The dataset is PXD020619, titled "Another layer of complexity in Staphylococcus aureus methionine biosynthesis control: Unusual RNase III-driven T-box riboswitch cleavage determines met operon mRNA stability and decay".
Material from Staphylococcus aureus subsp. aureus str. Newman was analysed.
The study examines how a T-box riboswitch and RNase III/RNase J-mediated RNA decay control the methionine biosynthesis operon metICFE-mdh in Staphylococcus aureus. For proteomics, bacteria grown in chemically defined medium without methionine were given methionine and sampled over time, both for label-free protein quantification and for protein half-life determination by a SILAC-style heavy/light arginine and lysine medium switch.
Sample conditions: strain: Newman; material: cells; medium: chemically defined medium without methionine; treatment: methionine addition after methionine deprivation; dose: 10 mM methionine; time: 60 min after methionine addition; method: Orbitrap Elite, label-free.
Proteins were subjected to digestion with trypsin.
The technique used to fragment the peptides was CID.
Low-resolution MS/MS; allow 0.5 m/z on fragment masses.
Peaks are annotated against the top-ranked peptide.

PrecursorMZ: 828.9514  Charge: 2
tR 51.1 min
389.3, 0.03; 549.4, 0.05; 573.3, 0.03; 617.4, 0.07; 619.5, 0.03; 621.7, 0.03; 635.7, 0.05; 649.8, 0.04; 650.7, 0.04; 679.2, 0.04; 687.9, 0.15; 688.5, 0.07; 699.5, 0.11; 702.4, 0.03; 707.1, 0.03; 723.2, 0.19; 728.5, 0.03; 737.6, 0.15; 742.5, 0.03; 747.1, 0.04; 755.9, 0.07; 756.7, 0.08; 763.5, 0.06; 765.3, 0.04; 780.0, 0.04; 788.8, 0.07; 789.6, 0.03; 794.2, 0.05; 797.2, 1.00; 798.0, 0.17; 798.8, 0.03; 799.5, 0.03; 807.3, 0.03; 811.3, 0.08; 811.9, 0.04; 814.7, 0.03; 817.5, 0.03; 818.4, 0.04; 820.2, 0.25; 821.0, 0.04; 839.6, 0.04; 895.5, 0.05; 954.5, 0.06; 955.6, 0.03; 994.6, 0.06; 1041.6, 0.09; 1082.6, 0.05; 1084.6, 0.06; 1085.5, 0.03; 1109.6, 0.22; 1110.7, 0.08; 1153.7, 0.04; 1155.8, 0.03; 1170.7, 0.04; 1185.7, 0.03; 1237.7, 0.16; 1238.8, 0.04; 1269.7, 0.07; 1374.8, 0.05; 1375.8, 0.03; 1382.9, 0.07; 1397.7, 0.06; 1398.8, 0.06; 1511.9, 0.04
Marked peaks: 389.3: y3, 573.3: y5, 702.4: y6, 839.6: y7, 954.5: y8, 1082.6: y9, 1153.7: y10, 723.2: y13++, 818.4: b8, 1084.6: b10, 1397.7: b13, 699.5: b13++, 820.2: p-H2O++, 1085.5: b10 isotope, 1398.8: b13 isotope
ID: VISGFAKDHEALEIK
How sure: secure, 99%
Elemental formula: C75H121N19O23
Theoretical neutral mass: 1655.8883 Da
Precursor mass error: -0.0 ppm
Matched intensity: 22%
Backbone bonds with an ion: 9 of 14
Protein match: Large ribosomal subunit protein uL10 (rplJ, A6QEJ1)
Protein's organism: Staphylococcus aureus
Neutral mass: 1655.888 Da